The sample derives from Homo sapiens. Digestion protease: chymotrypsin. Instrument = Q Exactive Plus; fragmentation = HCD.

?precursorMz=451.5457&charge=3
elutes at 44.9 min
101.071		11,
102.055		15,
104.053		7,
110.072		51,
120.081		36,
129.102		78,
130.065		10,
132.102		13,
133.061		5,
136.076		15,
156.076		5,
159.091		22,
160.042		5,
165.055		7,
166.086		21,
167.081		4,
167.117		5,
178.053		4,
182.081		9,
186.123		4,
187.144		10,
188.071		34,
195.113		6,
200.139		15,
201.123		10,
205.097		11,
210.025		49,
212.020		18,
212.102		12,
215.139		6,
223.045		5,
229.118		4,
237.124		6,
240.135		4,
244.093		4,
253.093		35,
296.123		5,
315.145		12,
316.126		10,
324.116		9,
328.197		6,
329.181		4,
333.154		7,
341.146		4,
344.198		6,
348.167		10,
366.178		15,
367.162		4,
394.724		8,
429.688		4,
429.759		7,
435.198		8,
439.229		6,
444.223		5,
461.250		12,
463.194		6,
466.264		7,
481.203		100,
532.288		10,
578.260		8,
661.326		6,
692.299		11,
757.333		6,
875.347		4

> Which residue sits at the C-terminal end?
Tryptophan [W].

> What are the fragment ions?
205.097 = y1 +W, 333.154 = y2 +Q, 461.250 = y3 +K, 532.288 = y4 +A, 661.326 = y5 +E, 253.093 = b2 +HD, 366.178 = b3 +L, 481.203 = b4 +D, 578.260 = b5 +P, 692.299 = b6 +N, 315.145 = y2-H2O, 316.126 = y2-NH3, 444.223 = y3-NH3, 348.167 = b3-H2O, 463.194 = b4-H2O, 875.347 = b8-NH3, 328.197 = internal AKQ, 329.181 = internal EAK, 341.146 = internal PNE, 101.071 = Imm-Q, 102.055 = Imm-E, 110.072 = Imm-H, 159.091 = Imm-W

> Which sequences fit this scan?
HDLDPNEAKQW [very strong, 99%]

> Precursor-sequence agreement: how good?
Since the calculated m/z is 451.5458, the error works out to -0.3 ppm.